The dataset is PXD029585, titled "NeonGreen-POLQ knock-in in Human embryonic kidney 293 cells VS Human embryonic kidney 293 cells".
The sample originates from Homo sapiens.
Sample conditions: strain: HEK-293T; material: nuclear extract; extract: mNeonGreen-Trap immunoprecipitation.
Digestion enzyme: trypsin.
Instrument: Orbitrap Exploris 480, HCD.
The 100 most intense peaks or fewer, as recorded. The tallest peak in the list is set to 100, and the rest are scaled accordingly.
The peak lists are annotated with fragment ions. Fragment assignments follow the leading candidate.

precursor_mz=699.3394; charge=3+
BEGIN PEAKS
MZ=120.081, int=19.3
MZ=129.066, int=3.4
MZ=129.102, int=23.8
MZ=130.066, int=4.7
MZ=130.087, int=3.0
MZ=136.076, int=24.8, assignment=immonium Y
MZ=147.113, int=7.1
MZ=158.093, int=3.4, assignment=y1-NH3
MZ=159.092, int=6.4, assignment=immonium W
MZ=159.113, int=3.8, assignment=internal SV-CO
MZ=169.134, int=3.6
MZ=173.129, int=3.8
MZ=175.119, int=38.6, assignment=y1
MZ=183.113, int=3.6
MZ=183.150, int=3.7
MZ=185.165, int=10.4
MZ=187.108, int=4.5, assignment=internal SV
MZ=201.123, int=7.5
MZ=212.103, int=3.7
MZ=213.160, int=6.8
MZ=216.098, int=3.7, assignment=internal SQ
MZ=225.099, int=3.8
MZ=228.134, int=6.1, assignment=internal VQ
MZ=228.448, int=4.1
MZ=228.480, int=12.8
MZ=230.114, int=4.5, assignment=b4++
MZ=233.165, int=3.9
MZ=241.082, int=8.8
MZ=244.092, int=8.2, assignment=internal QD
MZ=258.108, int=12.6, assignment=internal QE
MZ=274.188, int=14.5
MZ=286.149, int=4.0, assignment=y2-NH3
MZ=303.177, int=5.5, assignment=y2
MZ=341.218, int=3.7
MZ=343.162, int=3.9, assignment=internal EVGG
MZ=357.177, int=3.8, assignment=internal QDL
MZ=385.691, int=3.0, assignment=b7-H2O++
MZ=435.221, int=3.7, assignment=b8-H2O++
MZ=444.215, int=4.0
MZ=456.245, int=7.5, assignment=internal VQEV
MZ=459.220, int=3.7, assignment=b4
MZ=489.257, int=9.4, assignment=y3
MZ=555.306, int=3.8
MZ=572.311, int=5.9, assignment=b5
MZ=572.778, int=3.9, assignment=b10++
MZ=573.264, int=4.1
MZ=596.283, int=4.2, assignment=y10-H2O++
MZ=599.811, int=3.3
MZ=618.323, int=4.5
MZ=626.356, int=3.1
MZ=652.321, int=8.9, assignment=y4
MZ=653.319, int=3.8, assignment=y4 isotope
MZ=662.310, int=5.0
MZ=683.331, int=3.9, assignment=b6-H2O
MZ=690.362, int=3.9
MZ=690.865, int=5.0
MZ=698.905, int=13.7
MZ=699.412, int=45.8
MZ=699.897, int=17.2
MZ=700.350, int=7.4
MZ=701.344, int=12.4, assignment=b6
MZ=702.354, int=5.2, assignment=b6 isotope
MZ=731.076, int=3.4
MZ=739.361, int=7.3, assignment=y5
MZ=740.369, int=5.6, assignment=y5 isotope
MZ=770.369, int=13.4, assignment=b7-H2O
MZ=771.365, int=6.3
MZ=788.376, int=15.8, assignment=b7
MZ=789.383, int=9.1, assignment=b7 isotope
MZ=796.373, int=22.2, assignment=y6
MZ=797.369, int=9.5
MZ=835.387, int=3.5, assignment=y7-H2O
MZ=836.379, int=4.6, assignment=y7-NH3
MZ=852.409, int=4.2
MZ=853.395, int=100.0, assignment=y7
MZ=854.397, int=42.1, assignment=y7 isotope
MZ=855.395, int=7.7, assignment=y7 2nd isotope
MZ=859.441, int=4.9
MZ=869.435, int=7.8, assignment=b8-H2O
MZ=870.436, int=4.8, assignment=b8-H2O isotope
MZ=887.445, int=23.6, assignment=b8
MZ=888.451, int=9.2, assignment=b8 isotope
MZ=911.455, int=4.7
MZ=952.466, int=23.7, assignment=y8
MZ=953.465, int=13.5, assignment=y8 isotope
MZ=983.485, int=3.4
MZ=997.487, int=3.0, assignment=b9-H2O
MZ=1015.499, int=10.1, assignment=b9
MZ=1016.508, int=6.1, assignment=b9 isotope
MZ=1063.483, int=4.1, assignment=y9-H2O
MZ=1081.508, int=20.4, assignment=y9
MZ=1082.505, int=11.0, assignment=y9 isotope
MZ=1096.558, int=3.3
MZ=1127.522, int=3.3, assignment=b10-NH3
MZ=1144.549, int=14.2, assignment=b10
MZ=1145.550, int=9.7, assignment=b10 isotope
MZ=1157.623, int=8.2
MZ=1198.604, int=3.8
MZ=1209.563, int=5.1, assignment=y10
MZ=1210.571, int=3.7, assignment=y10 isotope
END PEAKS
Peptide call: KSQDLESVQEVGGSYWQR
Assignment confidence: confident
Mods: none
Elemental formula: C90H138N26O32
Precursor mass error: -0.3 ppm
Matched intensity: 65%
From protein: HEAT repeat-containing protein 1 (HEATR1, Q9H583)
Residues: 1189-1206
Organism: Homo sapiens